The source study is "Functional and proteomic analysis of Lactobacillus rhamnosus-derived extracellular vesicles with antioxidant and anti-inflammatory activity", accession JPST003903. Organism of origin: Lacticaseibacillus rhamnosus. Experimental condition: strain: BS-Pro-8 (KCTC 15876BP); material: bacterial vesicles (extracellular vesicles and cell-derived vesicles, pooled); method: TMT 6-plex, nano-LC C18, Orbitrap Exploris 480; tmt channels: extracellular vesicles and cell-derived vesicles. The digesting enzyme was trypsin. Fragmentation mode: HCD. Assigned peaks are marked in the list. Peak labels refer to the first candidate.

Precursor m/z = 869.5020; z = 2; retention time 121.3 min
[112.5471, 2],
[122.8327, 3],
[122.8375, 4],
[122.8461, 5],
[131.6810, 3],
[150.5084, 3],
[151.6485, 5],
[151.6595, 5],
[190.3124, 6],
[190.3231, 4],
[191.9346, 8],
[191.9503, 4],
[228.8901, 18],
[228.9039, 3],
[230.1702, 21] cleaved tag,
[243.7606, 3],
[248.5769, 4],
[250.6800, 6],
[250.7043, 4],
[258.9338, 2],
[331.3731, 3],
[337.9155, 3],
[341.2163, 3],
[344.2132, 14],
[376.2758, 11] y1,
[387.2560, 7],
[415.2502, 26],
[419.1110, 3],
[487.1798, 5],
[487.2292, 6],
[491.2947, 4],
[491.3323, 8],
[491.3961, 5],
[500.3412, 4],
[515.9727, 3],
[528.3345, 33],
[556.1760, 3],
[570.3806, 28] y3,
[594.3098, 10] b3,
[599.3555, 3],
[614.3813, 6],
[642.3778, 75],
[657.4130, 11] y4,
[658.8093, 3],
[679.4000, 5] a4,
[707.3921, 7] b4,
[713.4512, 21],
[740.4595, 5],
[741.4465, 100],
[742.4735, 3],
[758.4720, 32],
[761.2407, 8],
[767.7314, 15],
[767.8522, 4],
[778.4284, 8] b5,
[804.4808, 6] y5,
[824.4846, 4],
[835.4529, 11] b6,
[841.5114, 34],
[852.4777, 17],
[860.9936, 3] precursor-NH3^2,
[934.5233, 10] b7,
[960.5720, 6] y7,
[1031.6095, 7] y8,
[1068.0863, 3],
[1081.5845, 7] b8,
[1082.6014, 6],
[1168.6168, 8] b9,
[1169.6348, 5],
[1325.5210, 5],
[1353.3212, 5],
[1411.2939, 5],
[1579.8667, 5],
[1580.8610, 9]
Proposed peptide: (tmt)-SYNIAGVFSPPK(tmt) (very high)
Modified residues: a TMT 6/10/11-plex tag on the N-terminus and a TMT 6/10/11-plex tag on K12; Formula: C76[13C]8H130N16[15N]2O21; Matched intensity: 21%; Cleavages seen: 8 of 11; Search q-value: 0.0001; Order not shown by the fragments: S1-N3